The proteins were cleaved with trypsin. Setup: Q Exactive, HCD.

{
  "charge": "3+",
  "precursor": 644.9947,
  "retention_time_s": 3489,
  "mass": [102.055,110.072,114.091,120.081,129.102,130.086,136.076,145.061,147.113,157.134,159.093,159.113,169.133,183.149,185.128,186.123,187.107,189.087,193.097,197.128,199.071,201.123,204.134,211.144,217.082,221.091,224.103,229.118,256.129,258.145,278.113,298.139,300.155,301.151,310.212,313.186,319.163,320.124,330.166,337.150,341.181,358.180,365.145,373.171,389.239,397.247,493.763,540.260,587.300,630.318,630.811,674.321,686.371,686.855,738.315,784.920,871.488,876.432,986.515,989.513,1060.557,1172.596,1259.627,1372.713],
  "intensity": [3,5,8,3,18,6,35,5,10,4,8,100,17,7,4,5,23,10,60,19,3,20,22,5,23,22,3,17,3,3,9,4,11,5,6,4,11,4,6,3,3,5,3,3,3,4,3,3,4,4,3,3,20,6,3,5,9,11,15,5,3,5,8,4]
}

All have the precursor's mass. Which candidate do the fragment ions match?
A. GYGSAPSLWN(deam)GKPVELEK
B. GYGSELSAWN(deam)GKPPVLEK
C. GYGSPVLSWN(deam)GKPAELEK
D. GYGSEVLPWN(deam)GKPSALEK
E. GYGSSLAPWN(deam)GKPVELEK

GYGSPVLSWN(deam)GKPAELEK, candidate C. Per candidate, the matched b and y ions number 6 for A, 6 for B, 15 for C, 6 for D and 6 for E.

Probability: 0.99
Annotated peaks: 147.113 -> y1 | 389.239 -> y3 | 686.371 -> y6 | 871.488 -> y8 | 986.515 -> y9 | 493.763 -> y9 2+ | 1172.596 -> y10 | 1259.627 -> y11 | 630.318 -> y11 2+ | 1372.713 -> y12 | 686.855 -> y12 2+ | 784.920 -> y14 2+ | 221.091 -> b2 | 278.113 -> b3 | 365.145 -> b4 | 129.102 -> y1-H2O | 130.086 -> y1-NH3 | 258.145 -> y2-H2O | 193.097 -> a2 | 337.150 -> a4 | 298.139 -> internal PAE | 301.151 -> internal N(deam)GK | 310.212 -> internal PVL | 341.181 -> internal GSPV | 397.247 -> internal SPVL | 102.055 -> imm. E | 136.076 -> imm. Y | 159.093 -> imm. W